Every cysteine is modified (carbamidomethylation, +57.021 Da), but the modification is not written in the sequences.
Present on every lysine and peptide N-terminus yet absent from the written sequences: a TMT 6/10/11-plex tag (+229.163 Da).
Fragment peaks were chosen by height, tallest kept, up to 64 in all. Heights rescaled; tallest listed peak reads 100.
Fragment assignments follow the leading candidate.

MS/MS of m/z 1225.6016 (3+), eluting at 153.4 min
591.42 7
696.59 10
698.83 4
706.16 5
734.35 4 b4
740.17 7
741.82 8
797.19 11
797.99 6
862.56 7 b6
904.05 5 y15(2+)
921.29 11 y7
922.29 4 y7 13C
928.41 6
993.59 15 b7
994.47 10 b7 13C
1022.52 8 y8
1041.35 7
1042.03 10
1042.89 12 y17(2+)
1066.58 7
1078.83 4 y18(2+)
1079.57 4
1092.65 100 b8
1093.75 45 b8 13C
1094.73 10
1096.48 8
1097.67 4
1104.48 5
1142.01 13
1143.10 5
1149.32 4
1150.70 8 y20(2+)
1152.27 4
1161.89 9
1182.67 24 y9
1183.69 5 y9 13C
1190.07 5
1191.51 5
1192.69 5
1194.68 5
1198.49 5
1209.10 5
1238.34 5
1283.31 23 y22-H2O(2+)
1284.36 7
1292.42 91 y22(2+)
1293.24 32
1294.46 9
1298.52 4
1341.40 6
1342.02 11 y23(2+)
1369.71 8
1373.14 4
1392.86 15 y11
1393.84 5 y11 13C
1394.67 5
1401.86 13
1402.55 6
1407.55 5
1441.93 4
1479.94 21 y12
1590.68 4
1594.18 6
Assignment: YLLN(+0.98)GAMVPWSGAYDNVNSPICTSQDASGK (prob. 90%)
Calculated monoisotopic mass: 3673.7798 Da
Explained intensity: 59%
From protein: Succinate-semialdehyde dehydrogenase, mitochondrial (PAPYR_4398, A0ABQ8UMG2)
Position in protein: 48-77
Neutral mass: 3673.783 Da
Residues the ladder does not order: Y1-N4, G5-A6, P9-W10, S11-G12, Y14-D15, N16-N18, P20-I21, S24-K30

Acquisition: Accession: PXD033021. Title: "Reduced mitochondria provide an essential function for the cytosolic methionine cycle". Species: Paratrimastix pyriformis. Experimental condition: material: cells; tmt channels: differential centrifugation subcellular fractions (LOPIT). Protease: trypsin. The mass spectrometer used was Orbitrap Fusion, with CID as the fragmentation method. The fragment scans are low resolution (about ±0.5 m/z).